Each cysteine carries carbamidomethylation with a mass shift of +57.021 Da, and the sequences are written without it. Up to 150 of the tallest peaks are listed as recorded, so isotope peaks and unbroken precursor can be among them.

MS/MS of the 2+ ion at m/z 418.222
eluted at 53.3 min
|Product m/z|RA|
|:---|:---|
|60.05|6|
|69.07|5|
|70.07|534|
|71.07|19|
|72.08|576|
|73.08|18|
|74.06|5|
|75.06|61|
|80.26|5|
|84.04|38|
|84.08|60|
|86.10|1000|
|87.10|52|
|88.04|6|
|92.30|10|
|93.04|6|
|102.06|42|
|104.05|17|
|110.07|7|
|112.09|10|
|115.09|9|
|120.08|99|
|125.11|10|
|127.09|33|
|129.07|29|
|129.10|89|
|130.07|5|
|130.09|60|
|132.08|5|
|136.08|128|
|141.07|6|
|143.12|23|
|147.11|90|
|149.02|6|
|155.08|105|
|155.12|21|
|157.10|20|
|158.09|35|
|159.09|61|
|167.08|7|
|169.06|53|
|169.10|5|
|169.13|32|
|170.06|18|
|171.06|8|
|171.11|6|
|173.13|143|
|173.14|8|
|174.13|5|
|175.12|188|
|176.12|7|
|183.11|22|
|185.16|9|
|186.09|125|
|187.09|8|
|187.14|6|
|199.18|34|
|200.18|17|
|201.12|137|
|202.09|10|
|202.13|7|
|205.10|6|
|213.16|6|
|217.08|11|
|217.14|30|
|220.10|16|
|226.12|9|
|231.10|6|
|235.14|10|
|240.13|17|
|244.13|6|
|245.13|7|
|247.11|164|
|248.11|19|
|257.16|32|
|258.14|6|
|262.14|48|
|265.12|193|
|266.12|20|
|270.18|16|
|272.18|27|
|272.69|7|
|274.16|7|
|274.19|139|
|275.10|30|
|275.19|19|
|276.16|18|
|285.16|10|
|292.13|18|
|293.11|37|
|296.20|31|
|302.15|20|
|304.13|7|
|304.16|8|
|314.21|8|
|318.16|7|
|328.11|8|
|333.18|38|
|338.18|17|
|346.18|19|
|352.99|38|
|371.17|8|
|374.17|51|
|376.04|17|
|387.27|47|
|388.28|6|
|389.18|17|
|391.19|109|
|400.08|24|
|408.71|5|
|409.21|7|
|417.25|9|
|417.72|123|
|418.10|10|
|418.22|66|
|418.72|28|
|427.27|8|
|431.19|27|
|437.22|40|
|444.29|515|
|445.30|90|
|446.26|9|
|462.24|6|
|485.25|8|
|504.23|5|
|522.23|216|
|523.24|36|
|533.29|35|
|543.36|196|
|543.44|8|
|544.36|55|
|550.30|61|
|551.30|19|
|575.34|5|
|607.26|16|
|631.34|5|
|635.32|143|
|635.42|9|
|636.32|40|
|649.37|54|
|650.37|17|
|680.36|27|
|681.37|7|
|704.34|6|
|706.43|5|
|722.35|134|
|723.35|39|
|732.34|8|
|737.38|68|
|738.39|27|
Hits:
1. LSIMSER: confident
Modifications: none | Intensity explained: 34% | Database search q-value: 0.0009
Fragment ions: y1 175.12, y2 304.16, y3 391.19, y4 522.23, y5 635.32, y5 2+ 318.16, y6 722.35, b2 201.12, b3 314.21, y1-NH3 158.09, y3-NH3 374.17, y6-H2O 704.34, b2-H2O 183.11, b3-H2O 296.20, a2 173.13, parent-H2O 2+ 409.21, parent 2+ 418.22, immonium S 60.05, immonium E-H2O 84.04, immonium L/I 86.10, immonium E 102.06, immonium M 104.05, immonium R-NH3 112.09, immonium L/I isotope 87.10, a2 isotope 174.13, y1 isotope 176.12, b2 isotope 202.13, parent 2+ isotope 418.72, y4 isotope 523.24, y5 isotope 636.32, y6 isotope 723.35

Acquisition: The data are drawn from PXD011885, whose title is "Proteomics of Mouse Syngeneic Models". The material is from Mus musculus. Recorded for this sample: strain: CT26; tumor type: colorectal cancer; extract: membrane-enriched fraction. The peptides result from digestion with trypsin. Tandem mass spectra were obtained on Q Exactive by means of HCD fragmentation.